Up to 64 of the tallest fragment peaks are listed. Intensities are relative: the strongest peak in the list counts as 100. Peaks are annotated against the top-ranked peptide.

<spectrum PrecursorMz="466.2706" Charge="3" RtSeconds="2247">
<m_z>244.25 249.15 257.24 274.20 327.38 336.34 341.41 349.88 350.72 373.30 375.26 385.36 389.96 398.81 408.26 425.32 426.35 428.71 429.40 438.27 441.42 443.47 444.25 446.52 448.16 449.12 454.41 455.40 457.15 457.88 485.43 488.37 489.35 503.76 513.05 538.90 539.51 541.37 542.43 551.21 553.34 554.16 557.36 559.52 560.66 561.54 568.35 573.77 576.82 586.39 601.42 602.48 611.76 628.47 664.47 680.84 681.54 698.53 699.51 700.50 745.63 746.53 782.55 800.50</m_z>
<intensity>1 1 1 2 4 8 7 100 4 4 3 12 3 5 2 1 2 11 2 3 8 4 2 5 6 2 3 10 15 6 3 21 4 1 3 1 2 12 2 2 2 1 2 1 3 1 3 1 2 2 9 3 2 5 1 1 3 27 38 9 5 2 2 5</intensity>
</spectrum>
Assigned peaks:
274.20	y2
349.88	y6^2
373.30	y3
385.36	y7^2
398.81	b8^2
428.71	y8^2
455.40	b9^2
485.43	y9^2
488.37	y4
489.35	y4 M+1
513.05	b10^2
541.37	b5
542.43	b5 M+1
601.42	y5
602.48	y5 M+1
628.47	b6
698.53	y6
699.51	b7
700.50	b7 M+1
First choice: GKELLSAPLDVVR
Confidence in the match: probable, 90%
Error: -13.3 ppm
Intensity explained: 67%
Backbone bonds with an ion: 8 of 12
From protein: Putative monooxygenase YcnE (ycnE, P94425)
Position in protein: 78-90
Taxon: Bacillus subtilis
Measured neutral mass: 1395.790 Da
Order taken from the database: G1-L4, V12-R13

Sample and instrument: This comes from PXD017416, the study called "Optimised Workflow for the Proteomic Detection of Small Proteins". The origin of the sample is Bacillus subtilis subsp. subtilis str. 168. Conditions of this sample: strain: 168 trp+; material: cells (intracellular proteins); extract: Arg-C digest; method: LTQ Orbitrap Elite, CID. Fragmentation | CID. Fragment masses are of low resolution, good to about 0.5 m/z.